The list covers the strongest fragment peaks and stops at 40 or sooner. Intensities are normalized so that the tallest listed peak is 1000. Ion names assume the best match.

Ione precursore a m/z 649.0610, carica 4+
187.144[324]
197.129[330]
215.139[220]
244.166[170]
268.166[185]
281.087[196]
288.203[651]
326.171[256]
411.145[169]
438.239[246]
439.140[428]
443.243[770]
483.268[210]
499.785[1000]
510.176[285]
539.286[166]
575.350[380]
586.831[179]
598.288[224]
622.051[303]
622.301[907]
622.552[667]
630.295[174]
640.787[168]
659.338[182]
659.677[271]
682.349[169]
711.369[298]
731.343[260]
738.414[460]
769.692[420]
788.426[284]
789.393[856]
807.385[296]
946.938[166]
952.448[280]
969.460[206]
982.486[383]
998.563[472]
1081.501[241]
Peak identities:
* 268.166 = b3-H2O
* 483.268 = y4
* 598.288 = y5
* 682.349 = b6-H2O
* 711.369 = y6
* 731.343 = y18+++
* 769.692 = y19+++
* 807.385 = y20+++
* 946.938 = y16++
* 952.448 = y8-NH3
* 969.460 = y8
Assignment: ATLDWLEHNQSAEKEEIDAHQK selected as M+1
Conf.: 60%
Alternatives: ATLDWLEHN(deam)QSAEKEEIDAHQK, probability 15%; ATLDWLEHNQ(deam)SAEKEEIDAHQK, probability 5%
Protein's organism: Nematostella vectensis; Observed mass: 2592.215 Da (M+1 peak)

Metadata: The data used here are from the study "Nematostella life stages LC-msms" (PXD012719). In terms of species, the sample is from Nematostella vectensis. enzyme=trypsin. The spectra come from Q Exactive, and fragmentation was by HCD.